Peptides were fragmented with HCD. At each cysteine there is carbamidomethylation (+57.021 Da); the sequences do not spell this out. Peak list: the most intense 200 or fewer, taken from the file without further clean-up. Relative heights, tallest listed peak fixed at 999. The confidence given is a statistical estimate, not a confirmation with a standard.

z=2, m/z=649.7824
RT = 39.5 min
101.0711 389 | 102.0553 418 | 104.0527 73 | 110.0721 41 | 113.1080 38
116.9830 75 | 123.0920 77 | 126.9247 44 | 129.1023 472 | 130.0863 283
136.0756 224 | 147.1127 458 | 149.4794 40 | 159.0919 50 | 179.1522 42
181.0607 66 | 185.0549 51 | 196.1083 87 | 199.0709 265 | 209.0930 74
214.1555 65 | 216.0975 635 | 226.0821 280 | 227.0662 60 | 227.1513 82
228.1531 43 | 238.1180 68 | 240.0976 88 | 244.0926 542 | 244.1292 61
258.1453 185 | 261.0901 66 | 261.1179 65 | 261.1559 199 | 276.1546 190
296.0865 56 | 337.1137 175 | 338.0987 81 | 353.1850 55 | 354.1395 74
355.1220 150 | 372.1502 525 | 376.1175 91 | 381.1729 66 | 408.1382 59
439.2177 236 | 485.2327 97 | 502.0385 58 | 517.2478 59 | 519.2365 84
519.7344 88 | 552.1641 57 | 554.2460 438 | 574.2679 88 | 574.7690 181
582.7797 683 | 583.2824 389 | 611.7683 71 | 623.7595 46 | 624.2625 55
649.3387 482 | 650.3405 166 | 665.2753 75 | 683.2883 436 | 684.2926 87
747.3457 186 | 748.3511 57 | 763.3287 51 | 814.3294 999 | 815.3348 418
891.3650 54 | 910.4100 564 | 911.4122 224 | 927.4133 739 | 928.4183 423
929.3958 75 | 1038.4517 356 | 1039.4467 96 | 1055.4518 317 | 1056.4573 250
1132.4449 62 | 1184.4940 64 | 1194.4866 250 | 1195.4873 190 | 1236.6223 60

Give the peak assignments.
m/z 147.1127: y1 +K
m/z 276.1546: y2 +E
m/z 439.2177: y3 +Y
m/z 554.2460: y4 +D
m/z 683.2883: y5 +E
m/z 814.3294: y6 +M
m/z 927.4133: y7 +L
m/z 244.0926: b2 +NE
m/z 372.1502: b3 +Q
m/z 485.2327: b4 +L
m/z 129.1023: y1-H2O
m/z 130.0863: y1-NH3
m/z 258.1453: y2-H2O
m/z 665.2753: y5-H2O
m/z 1038.4517: y8-NH3
m/z 519.2365: y8-H2O++
m/z 226.0821: b2-H2O
m/z 227.0662: b2-NH3
m/z 354.1395: b3-H2O
m/z 355.1220: b3-NH3
m/z 216.0975: a2
m/z 261.0901: int. ME
m/z 376.1175: int. MED
m/z 408.1382: int. EDY
m/z 101.0711: Q immonium
m/z 102.0553: E immonium
m/z 104.0527: M immonium
m/z 136.0756: Y immonium
m/z 519.7344: y8-H2O++ isotope
m/z 684.2926: y5 isotope
m/z 815.3348: y6 isotope
m/z 928.4183: y7 isotope
m/z 1039.4467: y8-NH3 isotope

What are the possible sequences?
NEQLMEDYEK
Probability: 99%

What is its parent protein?
Alpha-actinin-1 (ACTN1, P12814), residues 272 to 281.

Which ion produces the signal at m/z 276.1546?
The signal at m/z 276.1546 corresponds to y2, namely the last 2 residues (EK), charge 1+.

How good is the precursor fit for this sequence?
Using the theoretical m/z of 649.7821, one obtains an error of +0.5 ppm.

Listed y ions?
y1, y2, y3, y4, y5, y6 and y7.